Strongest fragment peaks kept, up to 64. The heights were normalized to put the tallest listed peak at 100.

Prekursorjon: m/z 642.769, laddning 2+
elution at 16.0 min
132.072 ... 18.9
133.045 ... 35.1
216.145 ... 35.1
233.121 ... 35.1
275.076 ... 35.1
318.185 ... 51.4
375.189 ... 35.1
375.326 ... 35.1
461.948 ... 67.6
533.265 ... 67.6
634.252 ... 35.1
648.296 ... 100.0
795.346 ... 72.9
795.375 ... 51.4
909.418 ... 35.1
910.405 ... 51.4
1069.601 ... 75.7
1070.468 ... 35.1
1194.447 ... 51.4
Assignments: y3 +NGK at 318.19, y4 +G at 375.19, y6 +AS at 533.27, y7 +D at 648.30, y8 +F at 795.38, y9 +N at 909.42, p-NH3++ at 634.25, immonium C(cam) at 133.05
Proposed sequence: TNC[+57.0215]NFDASGNGK [0.99]
Elemental formula: C50H77N17O21S
Theoretical neutral mass: 1283.5201 Da
Intensity explained: 44%
Observed mass: 1283.523 Da

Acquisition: Source species: Vitis vinifera. Digestion of the proteins employed trypsin. Recorded on TripleTOF 6600.